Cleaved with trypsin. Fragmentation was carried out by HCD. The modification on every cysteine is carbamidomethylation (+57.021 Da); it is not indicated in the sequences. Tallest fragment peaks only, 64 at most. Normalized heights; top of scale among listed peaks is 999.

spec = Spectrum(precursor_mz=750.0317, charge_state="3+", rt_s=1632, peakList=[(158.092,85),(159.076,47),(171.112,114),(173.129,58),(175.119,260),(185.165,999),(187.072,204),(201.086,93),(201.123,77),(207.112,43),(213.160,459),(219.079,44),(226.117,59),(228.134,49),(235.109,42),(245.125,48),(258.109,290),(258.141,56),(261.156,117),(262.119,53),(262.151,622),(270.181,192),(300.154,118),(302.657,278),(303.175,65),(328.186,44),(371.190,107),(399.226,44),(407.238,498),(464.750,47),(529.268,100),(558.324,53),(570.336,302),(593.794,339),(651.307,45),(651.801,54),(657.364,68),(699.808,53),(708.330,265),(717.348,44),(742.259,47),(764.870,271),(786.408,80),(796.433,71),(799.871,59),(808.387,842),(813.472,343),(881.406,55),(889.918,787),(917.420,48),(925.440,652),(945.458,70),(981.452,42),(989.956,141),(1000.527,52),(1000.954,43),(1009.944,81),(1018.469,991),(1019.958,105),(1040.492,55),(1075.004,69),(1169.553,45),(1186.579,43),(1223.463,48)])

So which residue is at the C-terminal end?
Arginine, i.e. R.

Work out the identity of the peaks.
y1 +R at 175.119 | y3 +AG at 303.175 | y6 +PAV at 570.336 | y8 +SR at 813.472 | y8++ at 407.238 | y9++ +D at 464.750 | y10++ +E at 529.268 | y11 +E at 1186.579 | y11++ at 593.794 | y12++ +D at 651.307 | y13++ +N at 708.330 | y14++ +L at 764.870 | y15++ +S at 808.387 | y16++ +Y at 889.918 | y17++ +A at 925.440 | y18++ +E at 989.956 | y19++ +G at 1018.469 | y20++ +L at 1075.004 | b2 +VL at 213.160 | b3 +G at 270.181 | b4 +E at 399.226 | y1-NH3 at 158.092 | y11-NH3 at 1169.553 | y15-NH3++ at 799.871 | y16-NH3++ at 881.406 | y18-NH3++ at 981.452 | a2 at 185.165 | internal-GE-CO at 159.076 | internal-LG at 171.112 | internal-SL-CO at 173.129 | internal-GE at 187.072 | internal-EA at 201.086 | internal-SL at 201.123 | internal-AY-CO at 207.112 | internal-LN at 228.134 | internal-AY at 235.109 | internal-GEA at 258.109 | internal-LGE at 300.154 | internal-LGEA at 371.190

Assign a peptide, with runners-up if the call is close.
1) VLGEAYSLNDEEDSRPAVAGR, secure

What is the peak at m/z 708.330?
That peak, m/z 708.330, is y13++: the last 13 residues (NDEEDSRPAVAGR), charge 2+.

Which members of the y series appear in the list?
y1, y3, y6, y8, y9, y10, y11, y12, y13, y14, y15, y16, y17, y18, y19 and y20.

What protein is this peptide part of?
116 kDa U5 small nuclear ribonucleoprotein component (EmuJ_000694450, A0A068YB17), residues 517 to 537.

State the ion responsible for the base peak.
At m/z 185.165: a2, corresponding to the first 2 residues (VL), charge 1+, minus CO.